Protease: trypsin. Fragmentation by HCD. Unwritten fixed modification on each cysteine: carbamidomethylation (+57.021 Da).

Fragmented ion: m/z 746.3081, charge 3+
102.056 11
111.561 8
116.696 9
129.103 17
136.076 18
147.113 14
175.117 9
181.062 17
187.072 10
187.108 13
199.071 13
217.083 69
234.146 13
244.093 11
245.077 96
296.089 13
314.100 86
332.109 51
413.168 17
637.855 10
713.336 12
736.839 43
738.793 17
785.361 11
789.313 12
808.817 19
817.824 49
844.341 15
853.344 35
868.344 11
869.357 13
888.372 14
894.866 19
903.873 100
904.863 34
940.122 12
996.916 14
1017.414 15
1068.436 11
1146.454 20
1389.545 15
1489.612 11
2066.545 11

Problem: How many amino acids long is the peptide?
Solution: Residue count: 20.

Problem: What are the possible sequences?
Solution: DESVTAGTSNEEECWNGHSK
Est. probability: 0.99

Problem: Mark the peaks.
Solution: imm. E (102.056) | y1-H2O (129.103) | y1 (147.113) | internal-SV (187.108) | a2 (217.083) | y2 (234.146) | internal-NE (244.093) | b2 (245.077) | b3-H2O (314.100) | b3 (332.109) | b4-H2O (413.168) | y12++ (738.793) | y13++ (789.313) | y14-H2O++ (808.817) | y14++ (817.824) | y15-H2O++ (844.341) | y15++ (853.344) | y7 (888.372) | y16-H2O++ (894.866) | y16++ (903.873) | y18++ (996.916) | y8 (1017.414) | y9 (1146.454) | y11 (1389.545)

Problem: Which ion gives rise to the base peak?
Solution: The ion observed at m/z 903.873 is y16++. It represents the last 16 residues (TAGTSNEEECWNGHSK), charge 2+.

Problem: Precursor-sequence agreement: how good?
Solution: Theoretical m/z 746.3064; mass error +2.2 ppm.